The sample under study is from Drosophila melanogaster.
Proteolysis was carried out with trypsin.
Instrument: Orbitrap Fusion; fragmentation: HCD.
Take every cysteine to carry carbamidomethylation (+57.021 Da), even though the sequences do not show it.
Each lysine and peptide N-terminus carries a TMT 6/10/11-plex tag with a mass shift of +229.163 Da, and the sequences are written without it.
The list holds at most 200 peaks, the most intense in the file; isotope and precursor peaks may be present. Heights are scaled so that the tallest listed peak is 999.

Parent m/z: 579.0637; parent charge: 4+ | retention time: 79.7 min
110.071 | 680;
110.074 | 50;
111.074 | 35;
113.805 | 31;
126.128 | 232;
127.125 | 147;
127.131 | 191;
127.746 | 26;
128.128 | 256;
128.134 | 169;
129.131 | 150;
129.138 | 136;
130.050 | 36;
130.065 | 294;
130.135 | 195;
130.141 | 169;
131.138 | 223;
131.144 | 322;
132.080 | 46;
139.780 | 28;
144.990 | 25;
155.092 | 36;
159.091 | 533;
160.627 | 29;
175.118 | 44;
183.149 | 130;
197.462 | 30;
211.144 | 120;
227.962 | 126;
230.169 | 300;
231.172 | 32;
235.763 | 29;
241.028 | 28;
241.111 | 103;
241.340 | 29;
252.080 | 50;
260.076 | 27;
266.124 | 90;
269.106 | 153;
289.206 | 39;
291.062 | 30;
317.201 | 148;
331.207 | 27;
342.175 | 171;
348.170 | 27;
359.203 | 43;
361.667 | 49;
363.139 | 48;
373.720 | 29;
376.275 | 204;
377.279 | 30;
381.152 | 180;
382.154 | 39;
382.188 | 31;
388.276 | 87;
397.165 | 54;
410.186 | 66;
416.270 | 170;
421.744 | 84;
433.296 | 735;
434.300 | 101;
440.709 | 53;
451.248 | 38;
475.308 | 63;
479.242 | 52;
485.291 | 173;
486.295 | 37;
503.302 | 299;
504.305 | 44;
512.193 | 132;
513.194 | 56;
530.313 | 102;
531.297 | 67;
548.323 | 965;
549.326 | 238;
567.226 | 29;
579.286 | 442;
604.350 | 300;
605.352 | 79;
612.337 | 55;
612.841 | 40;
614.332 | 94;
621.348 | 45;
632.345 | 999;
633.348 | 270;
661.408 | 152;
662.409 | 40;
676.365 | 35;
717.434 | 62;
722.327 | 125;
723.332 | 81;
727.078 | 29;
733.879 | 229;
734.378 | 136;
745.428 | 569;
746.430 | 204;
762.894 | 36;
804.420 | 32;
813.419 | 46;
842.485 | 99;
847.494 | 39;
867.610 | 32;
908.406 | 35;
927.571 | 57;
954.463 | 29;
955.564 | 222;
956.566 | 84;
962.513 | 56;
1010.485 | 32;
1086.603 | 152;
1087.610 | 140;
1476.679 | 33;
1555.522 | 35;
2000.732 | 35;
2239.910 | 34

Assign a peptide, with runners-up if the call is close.
SVSELPIMHQDWLN(deam)GK, 0.99

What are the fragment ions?
376.275 = y1+, 433.296 = y2+, 548.323 = y3+, 661.408 = y4+, 331.207 = y4++, 847.494 = y5+, 962.513 = y6+, 317.201 = b1+, 416.270 = b2+, 503.302 = b3+, 632.345 = b4+, 745.428 = b5+, 842.485 = b6+, 955.564 = b7+, 1086.603 = b8+, 612.337 = b9++, 676.365 = b10++, 733.879 = b11++, 530.313 = y3-H2O+, 531.297 = y3-NH3+, 485.291 = b3-H2O+, 614.332 = b4-H2O+, 289.206 = a1+, 388.276 = a2+, 475.308 = a3+, 604.350 = a4+, 717.434 = a5+, 927.571 = a7+, 183.149 = internal LP-CO, 211.144 = internal LP, 241.111 = internal MH-CO, 266.124 = internal HQ, 269.106 = internal MH, 381.152 = internal HQD, 382.188 = internal IMH, 397.165 = internal MHQ, 479.242 = internal PIMH, 512.193 = internal MHQD, 567.226 = internal HQDW, 722.327 = internal PIMHQD, 110.071 = imm H, 159.091 = imm W, 230.169 = intact tag, 126.128 = reporter ion, 127.125 = reporter ion, 127.131 = reporter ion, 128.128 = reporter ion, 128.134 = reporter ion, 129.131 = reporter ion, 129.138 = reporter ion, 130.135 = reporter ion, 130.141 = reporter ion, 131.138 = reporter ion, 131.144 = reporter ion, 111.074 = imm H isotope, 231.172 = intact tag isotope, 377.279 = y1+ isotope, 382.154 = internal HQD isotope, 434.300 = y2+ isotope, 486.295 = b3-H2O+ isotope, 504.305 = b3+ isotope, 513.194 = internal MHQD isotope, 549.326 = y3+ isotope, 605.352 = a4+ isotope, 612.841 = b9++ isotope, 633.348 = b4+ isotope, 662.409 = y4+ isotope, 723.332 = internal PIMHQD isotope, 734.378 = b11++ isotope, 746.430 = b5+ isotope, 956.566 = b7+ isotope, 1087.610 = b8+ isotope

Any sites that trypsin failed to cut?
No missed cleavages.

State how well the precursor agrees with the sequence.
The deviation from the calculated m/z of 579.0633 is +0.7 ppm.